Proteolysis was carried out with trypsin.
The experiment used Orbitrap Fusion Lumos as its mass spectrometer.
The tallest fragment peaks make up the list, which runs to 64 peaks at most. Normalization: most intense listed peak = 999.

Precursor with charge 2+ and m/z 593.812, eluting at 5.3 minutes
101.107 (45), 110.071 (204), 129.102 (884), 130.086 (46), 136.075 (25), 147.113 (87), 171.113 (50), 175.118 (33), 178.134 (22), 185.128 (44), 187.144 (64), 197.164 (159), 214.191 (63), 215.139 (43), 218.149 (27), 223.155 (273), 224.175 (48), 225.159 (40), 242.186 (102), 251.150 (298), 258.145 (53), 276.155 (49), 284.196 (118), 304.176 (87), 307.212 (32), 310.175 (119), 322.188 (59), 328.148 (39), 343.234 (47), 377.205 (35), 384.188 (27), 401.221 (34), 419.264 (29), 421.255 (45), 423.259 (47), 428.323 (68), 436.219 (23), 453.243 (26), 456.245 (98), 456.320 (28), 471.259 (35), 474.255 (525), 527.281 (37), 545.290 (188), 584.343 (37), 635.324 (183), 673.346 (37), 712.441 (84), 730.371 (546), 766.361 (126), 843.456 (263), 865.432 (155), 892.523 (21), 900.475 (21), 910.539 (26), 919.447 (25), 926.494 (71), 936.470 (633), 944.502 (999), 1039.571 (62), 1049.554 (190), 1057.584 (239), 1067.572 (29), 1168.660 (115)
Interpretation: HLAVMPHPER
Reliability: 0.99
Lower-ranked matches: none
Molecular formula: C52H83N17O13S; Calculated mass: 1185.6077 Da; Matched intensity: 30%; Bonds covered: 6 of 9; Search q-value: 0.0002; Neutral mass: 1185.609 Da; Order not fixed by the main ion series: P6-E9
Explained peaks:
- 110.071: Imm-H
- 175.118: y1
- 223.155: a2
- 251.150: b2
- 284.196: internal LAV
- 304.176: b3-H2O
- 322.188: b3
- 384.188: y3-NH3
- 421.255: b4
- 635.324: y5
- 766.361: y6
- 865.432: y7
- 919.447: y8-NH3
- 936.470: y8
- 1049.554: y9